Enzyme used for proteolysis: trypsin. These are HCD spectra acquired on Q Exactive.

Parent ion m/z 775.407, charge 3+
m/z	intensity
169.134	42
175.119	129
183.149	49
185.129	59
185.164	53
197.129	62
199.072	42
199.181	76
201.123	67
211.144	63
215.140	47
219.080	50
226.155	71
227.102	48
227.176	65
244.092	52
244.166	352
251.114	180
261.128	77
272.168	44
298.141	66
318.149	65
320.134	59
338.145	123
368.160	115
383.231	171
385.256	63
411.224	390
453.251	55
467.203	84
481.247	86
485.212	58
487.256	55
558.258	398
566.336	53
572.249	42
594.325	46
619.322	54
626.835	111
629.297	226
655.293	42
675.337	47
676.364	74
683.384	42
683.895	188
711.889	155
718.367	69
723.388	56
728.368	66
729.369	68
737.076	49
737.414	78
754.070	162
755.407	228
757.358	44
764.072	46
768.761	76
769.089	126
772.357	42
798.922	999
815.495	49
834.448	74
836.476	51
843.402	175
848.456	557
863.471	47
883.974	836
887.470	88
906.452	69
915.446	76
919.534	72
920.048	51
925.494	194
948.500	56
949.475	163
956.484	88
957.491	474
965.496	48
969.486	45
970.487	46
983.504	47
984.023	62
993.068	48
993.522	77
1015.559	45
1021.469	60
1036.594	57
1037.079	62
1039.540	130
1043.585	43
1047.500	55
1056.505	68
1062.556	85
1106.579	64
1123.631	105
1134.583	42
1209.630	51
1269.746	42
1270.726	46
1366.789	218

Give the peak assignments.
175.119: y1 | 199.072: b2 | 219.080: int. M[+15.9949]A | 227.102: int. PE | 261.128: int. IM[+15.9949] | 272.168: y2 | 298.141: b3 | 318.149: int. M[+15.9949]AV | 383.231: a4 | 385.256: y3 | 411.224: b4 | 558.258: b5 | 626.835: y11 2+ | 629.297: b6 | 655.293: int. PEVEAE | 676.364: y19 3+ | 683.384: y12 2+ | 711.889: y13 2+ | 728.368: b7 | 754.070: parent-CH4SO 3+ | 755.407: y14 2+ | 798.922: y15 2+ | 848.456: y16 2+ | 883.974: y17 2+ | 925.494: y18-CH4SO 2+ | 948.500: y18-H2O 2+ | 957.491: y18 2+ | 970.487: b19 2+ | 1039.540: y9

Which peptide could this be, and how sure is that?
[-17.0265]-QSVIM[+15.9949]AVSSGLGRPEVEAELPR 99%
Likely interfering peptide: LPEFLDGAEAIAFR [z=2] - 211.144: b2 | 487.256: b4 | 834.448: y8 | 949.475: y9 | 1062.556: y10 | 1209.630: y11